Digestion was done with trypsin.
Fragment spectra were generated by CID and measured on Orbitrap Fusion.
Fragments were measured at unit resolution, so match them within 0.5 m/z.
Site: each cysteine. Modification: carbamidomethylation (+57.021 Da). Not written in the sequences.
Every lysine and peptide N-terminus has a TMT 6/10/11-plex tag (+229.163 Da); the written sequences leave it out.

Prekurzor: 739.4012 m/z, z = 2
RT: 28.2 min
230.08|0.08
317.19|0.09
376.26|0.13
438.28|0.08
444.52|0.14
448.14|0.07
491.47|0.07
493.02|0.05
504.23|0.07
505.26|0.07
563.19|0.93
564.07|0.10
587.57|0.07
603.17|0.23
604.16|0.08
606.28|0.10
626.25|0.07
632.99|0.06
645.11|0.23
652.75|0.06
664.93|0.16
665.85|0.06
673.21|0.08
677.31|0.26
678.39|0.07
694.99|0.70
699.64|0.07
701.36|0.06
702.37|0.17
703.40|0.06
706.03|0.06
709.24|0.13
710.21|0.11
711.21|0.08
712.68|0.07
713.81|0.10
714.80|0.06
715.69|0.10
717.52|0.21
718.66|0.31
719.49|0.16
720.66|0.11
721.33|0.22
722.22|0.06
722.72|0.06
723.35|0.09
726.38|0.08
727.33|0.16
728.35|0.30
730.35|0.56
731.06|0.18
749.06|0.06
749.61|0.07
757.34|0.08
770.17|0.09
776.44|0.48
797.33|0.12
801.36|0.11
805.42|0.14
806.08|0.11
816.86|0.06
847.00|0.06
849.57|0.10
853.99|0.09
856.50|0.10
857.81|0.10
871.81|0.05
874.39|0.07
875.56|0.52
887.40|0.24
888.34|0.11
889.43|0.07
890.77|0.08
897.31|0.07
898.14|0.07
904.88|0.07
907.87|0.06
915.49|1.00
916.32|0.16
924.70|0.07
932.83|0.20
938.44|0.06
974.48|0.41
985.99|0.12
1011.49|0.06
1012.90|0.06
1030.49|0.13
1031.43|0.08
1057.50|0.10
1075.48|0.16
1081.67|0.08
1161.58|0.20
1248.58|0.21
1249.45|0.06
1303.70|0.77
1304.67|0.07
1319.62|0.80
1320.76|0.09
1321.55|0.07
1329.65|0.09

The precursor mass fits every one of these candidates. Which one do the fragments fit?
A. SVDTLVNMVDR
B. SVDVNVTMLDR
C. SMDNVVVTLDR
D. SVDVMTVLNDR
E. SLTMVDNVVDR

(C)

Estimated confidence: firm
Annotation: 915.49 y8, 563.19 b3, 1303.70 b10, 730.35 prec-H2O 2+, 875.56 b6, 776.44 b5, 974.48 b7, 677.31 b4, 1161.58 y10, 702.37 y6, 916.32 y8 M+1, 1075.48 b8, 1030.49 y9, 801.36 y7, 564.07 b3 M+1, 1057.50 b8-H2O, 317.19 b1, 1031.43 y9 M+1, 678.39 b4 M+1, 448.14 b2, 1304.67 b10 M+1, 504.23 y4, 703.40 y6 M+1